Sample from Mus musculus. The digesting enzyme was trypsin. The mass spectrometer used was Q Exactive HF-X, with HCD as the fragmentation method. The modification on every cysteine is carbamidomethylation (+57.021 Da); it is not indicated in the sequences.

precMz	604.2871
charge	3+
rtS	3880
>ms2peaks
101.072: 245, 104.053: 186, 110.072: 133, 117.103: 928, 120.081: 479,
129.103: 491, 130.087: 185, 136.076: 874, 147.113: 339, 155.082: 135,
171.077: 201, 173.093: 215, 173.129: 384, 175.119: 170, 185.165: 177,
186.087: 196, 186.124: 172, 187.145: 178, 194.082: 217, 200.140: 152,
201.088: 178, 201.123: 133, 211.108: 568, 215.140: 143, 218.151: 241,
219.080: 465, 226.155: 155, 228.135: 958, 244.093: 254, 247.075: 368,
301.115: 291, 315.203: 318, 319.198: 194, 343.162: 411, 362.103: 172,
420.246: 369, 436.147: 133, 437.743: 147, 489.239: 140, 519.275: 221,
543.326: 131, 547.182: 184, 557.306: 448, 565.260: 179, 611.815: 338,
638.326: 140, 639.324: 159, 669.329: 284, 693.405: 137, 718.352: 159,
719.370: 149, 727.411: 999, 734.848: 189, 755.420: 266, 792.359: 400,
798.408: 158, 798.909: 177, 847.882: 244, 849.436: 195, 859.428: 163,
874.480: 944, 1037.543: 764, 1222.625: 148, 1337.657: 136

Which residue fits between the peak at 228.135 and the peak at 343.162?
It works out to 115.027, which fits aspartate (D) (residue mass 115.027).

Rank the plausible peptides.
VQDMDGQYFGLHTTAK (near certain)

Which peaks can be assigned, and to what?
101.072 (imm(Q)) | 104.053 (imm(M)) | 110.072 (imm(H)) | 120.081 (imm(F)) | 129.103 (y1-H2O) | 130.087 (y1-NH3) | 136.076 (imm(Y)) | 147.113 (y1) | 155.082 (int(TA-H2O)) | 173.093 (int(TA)) | 186.087 (int(GQ)) | 200.140 (a2) | 201.123 (y2-NH3) | 211.108 (b2-NH3) | 218.151 (y2) | 219.080 (int(DM-CO)) | 228.135 (b2) | 244.093 (int(QD)) | 247.075 (int(DM)) | 301.115 (int(DGQ)) | 319.198 (y3) | 343.162 (b3) | 362.103 (int(DMD)) | 420.246 (y4) | 437.743 (y8²⁺) | 519.275 (y9²⁺) | 557.306 (y5) | 611.815 (y11²⁺) | 669.329 (y12²⁺) | 727.411 (y7) | 734.848 (y13²⁺) | 792.359 (y14²⁺) | 847.882 (y15-NH3²⁺) | 874.480 (y8) | 1037.543 (y9) | 1222.625 (y11) | 1337.657 (y12)

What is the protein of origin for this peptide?
Desmocollin-2 (Dsc2, P55292), residues 325 to 340.

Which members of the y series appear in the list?
y1, y2, y3, y4, y5, y7, y8, y9, y11, y12, y13 and y14.

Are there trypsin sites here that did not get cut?
No, none.